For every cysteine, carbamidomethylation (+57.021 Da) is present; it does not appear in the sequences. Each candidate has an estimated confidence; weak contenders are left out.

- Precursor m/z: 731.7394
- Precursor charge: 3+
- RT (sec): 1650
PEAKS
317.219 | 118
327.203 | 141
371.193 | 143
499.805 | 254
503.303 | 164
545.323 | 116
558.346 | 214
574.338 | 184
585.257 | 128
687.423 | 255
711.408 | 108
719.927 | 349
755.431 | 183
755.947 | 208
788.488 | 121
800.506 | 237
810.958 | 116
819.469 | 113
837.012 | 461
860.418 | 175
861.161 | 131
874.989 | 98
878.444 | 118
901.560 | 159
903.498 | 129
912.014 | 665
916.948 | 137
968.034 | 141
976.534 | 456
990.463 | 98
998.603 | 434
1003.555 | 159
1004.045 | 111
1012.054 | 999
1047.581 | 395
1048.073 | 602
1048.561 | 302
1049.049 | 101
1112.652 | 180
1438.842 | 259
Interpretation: VAAEGQQAPTKNPTLLAWVAK
Certainty: 99%
Other contenders: n/a
PTMs: none; Molecular formula: C99H161N27O29; Share of listed intensity explained: 66%; Bonds covered: 14 of 20; Source protein: Phosphoenolpyruvate carboxykinase [GTP] (pckG, Q1DCV2); Location: 6-26; Protein's organism: Myxococcus xanthus; Neutral mass: 2192.196 Da; Peptide ends: one end was not made by the enzyme
Identified fragments: 1012.054 = y(19)++ | 912.014 = y(17)++ | 976.534 = y(18)++ | 998.603 = y(9)+ | 1047.581 = y(20)++ | 719.927 = y(13)++ | 1438.842 = y(13)+ | 687.423 = y(6)+ | 499.805 = y(9)++ | 800.506 = y(7)+ | 574.338 = y(5)+ | 1112.652 = y(10)+ | 503.303 = y(4)+ | 1003.555 = y(19)-NH3++ | 901.560 = y(8)+ | 371.193 = b(4)+ | 968.034 = y(18)-NH3++ | 327.203 = internal-PTK | 903.498 = y(17)-NH3++ | 317.219 = y(3)+ | 810.958 = y(15)-NH3++ | 819.469 = y(15)++ | 711.408 = y(13)-NH3++ | 874.989 = y(16)-NH3++

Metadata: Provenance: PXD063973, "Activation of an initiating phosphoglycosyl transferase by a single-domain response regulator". Organism of origin: Myxococcus xanthus DK 1622. Sample details: strain: DK1622 background; material: cells. Enzymatic digestion was performed using trypsin. The instrument in this experiment was Orbitrap Exploris 480; ions were fragmented by HCD.